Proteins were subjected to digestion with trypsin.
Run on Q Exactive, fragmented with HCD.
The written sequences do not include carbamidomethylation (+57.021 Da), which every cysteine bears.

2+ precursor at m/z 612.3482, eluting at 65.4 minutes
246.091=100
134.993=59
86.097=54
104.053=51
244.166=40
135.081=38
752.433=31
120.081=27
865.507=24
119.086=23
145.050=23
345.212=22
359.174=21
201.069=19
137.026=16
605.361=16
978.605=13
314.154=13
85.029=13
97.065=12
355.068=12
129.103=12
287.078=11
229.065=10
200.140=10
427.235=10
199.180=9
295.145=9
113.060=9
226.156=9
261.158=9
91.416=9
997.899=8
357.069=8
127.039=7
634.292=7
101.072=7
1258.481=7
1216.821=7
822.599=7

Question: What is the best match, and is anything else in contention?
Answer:
- MNILFFLTPK, probability 99%

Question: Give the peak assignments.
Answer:
86.097  imm(L/I)
104.053  imm(M)
120.081  imm(F)
129.103  y1-H2O
226.156  y2-H2O
229.065  b2-NH3
244.166  y2
246.091  b2
261.158  LF internal
295.145  FF internal
345.212  y3
359.174  b3
605.361  y5
752.433  y6
865.507  y7
978.605  y8